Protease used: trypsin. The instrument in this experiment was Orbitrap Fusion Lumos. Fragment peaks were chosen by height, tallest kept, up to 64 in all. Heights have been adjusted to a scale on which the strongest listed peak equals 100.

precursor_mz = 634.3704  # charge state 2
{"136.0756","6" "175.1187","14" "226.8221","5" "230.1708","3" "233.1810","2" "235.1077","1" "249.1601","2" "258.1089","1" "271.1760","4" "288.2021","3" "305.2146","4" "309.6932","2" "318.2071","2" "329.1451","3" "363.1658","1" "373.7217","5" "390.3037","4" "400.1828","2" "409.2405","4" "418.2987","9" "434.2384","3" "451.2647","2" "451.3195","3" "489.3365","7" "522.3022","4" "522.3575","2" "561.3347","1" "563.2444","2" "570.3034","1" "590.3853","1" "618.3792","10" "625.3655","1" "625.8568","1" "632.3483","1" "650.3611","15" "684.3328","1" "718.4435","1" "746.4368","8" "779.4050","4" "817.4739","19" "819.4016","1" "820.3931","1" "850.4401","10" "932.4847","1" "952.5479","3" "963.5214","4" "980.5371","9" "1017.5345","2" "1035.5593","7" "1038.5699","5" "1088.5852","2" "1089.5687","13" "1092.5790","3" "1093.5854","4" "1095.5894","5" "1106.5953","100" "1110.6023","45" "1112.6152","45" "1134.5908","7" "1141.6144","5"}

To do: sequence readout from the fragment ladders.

Taking the precursor at m/z 634.3704 with its charge of 2+, we get a neutral mass of 1266.726 Da.

We read the y series from the C-terminus, starting from water plus a proton (19.018):
y1 175.1187: +156.1009 = R
y2 288.2021: +113.0834 = L/I
y3 451.2647: +163.0626 = Y
y4 522.3022: +71.0375 = A
y5 650.3611: +128.0589 = Q
y6 779.4050: +129.0439 = E
y7 850.4401: +71.0351 = A
Intact peptide (MH+) less the final y ion: 417.29 = L/I with the terminal +304.21

b ladder (N-terminus first), start = proton (1.007):
b1 418.2987: +417.2914 = L/I with the terminal +304.21
b2 489.3365: +71.0378 = A
b3 618.3792: +129.0427 = E
b4 746.4368: +128.0576 = Q
b5 817.4739: +71.0371 = A
b6 980.5371: +163.0632 = Y
The whole peptide (MH+ - H2O) lies 269.19 above the last b ion, matching a gap consistent with L/I + R

Record: peptide [TMTpro]-LAEQAYIR, matched; mass 1266.726 Da, calculated. The masses do not tell L from I, so that choice is not read from the ladders.

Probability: 99%
Identified fragments:
- 136.08: Imm-Y
- 175.12: y1
- 271.18: y2-NH3
- 288.20: y2
- 305.21: intact tag
- 329.15: int AEQ
- 363.17: int QAY
- 390.30: a1
- 400.18: int AEQA
- 418.30: b1
- 434.24: y3-NH3
- 451.26: y3
- 489.34: b2
- 522.30: y4
- 590.39: a3
- 618.38: b3
- 625.37: p-H2O++
- 625.86: p-NH3++
- 650.36: y5
- 718.44: a4
- 746.44: b4
- 779.41: y6
- 817.47: b5
- 850.44: y7
- 952.55: a6
- 980.54: b6